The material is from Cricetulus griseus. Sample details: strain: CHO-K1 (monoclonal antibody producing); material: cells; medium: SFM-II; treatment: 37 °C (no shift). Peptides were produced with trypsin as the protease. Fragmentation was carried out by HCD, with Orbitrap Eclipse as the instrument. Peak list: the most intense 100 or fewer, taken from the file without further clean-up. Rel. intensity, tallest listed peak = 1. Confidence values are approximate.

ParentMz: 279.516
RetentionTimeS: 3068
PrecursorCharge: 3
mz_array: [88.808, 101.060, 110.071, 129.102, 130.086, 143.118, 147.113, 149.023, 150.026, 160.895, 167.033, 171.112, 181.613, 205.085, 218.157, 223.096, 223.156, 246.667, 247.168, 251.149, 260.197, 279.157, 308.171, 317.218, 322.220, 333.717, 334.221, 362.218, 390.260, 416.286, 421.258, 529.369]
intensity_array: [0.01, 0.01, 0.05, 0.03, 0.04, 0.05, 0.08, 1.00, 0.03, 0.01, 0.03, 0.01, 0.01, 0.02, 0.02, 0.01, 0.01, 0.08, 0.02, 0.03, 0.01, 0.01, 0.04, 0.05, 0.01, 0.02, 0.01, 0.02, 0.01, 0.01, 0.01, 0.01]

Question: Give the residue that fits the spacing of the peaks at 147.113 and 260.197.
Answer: Gap 113.084: leucine or isoleucine (L/I), residue mass 113.084.

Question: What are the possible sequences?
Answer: GLHLVGLK
Confidence: secure, 99%

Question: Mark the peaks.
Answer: 147.11 y1, 110.07 immonium H, 317.22 y3, 143.12 a2, 308.17 b3, 130.09 y1-NH3, 129.10 y1-H2O, 333.72 y6 2+, 260.20 y2, 529.37 y5, 334.22 y6 2+ 13C, 416.29 y4, 171.11 b2, 421.26 b4, 390.26 y7 2+

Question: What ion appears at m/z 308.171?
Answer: The ion b3 gives the peak at m/z 308.171; it corresponds to the first 3 residues (GLH), charge 1+.

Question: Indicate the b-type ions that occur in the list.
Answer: b2, b3 and b4.

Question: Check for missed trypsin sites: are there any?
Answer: Missed sites: 0.

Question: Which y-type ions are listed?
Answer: y1, y2, y3, y4, y5, y6 and y7.